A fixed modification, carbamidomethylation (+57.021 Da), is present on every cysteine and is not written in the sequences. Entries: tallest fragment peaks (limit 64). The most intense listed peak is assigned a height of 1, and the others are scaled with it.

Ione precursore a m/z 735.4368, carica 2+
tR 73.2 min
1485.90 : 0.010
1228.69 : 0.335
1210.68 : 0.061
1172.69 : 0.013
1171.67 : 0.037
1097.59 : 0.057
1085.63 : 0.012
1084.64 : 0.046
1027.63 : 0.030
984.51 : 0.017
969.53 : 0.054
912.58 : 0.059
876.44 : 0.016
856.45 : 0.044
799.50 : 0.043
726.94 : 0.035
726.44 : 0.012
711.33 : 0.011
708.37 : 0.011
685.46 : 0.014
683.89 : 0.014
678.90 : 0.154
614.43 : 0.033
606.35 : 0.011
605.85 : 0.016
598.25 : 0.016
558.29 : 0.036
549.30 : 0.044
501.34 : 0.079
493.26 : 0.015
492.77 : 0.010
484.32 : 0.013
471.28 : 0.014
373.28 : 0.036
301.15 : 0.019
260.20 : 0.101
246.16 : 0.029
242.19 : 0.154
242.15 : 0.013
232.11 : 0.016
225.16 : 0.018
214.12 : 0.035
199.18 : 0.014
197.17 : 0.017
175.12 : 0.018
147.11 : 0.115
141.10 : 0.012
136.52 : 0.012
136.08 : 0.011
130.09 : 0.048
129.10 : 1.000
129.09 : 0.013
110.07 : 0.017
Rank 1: LKGSGDLNAIQIIK
Probability: 99%
Mods: none | Elemental formula: C65H116N18O20 | Theoretical neutral mass: 1468.8613 Da | Precursor mass error: -1.6 ppm | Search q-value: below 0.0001 | Observed mass: 1468.859 Da
Identified fragments: 129.10: y1-H2O; 130.09: y1-NH3; 147.11: y1; 225.16: b2-NH3; 242.15: internal IQ; 242.19: b2; 260.20: y2; 373.28: y3; 484.32: y4-NH3; 501.34: y4; 549.30: b11 2+; 558.29: b6; 605.85: b12 2+; 614.43: y5; 678.90: y13 2+; 685.46: y6; 726.44: precursor-H2O 2+; 726.94: precursor-NH3 2+; 799.50: y7; 856.45: b9; 912.58: y8; 969.53: b10; 1027.63: y9; 1084.64: y10; 1097.59: b11; 1171.67: y11; 1210.68: b12; 1228.69: y12

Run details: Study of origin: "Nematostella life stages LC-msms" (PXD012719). The material is from Nematostella vectensis. Peptides were generated by digestion with trypsin. Fragmentation by HCD; spectra measured on Q Exactive.